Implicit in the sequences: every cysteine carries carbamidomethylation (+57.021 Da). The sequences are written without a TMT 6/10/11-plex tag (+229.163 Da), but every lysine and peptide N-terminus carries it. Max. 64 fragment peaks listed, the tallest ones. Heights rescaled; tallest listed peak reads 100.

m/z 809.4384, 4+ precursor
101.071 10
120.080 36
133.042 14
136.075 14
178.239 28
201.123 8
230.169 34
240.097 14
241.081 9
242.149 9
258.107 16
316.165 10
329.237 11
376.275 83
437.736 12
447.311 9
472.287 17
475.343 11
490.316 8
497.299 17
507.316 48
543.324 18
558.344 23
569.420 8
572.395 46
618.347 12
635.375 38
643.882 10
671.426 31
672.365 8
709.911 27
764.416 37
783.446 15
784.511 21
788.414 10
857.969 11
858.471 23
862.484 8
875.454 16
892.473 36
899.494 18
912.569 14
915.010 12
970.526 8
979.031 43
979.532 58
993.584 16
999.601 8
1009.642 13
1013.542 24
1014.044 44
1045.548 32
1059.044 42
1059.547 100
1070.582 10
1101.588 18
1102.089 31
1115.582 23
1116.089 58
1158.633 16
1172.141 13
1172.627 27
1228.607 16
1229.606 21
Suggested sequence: VTQILQSPAFREDLECLIQEQMK
Confidence: high, 99%
Alternatives: n/a
Molecular formula: C136[13C]8H238N34[15N]2O43S2; Theoretical neutral mass: 3233.7194 Da; Precursor error: +1.6 ppm; Bonds covered: 15 of 22; From protein: Class II aldolase/adducin N-terminal domain-containing protein (ADD3, A0ABI7W459); Organism: Felis catus; Neutral mass: 3233.724 Da
Peaks accounted for:
* 101.071 = Q immonium
* 120.080 = F immonium
* 133.042 = C(cam) immonium
* 230.169 = whole tag
* 316.165 = internal PAF
* 329.237 = b1
* 376.275 = y1
* 437.736 = y5-H2O^2
* 507.316 = y2
* 558.344 = b3
* 618.347 = y3-NH3
* 635.375 = y3
* 671.426 = b4
* 764.416 = y4
* 784.511 = b5
* 857.969 = b13^2
* 875.454 = y5-NH3
* 892.473 = y5
* 912.569 = b6
* 970.526 = b15-NH3^2
* 979.031 = b15^2
* 979.532 = b15^2 13C
* 999.601 = b7
* 1059.044 = b16^2
* 1059.547 = b16^2 13C
* 1115.582 = b17^2
* 1116.089 = b17^2 13C

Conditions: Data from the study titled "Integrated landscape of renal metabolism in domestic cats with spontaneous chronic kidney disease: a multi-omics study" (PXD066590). organism=Felis catus. Recorded for this sample: material: kidney cortex. Digestion enzyme: trypsin. Instrument of acquisition: Orbitrap Fusion Lumos.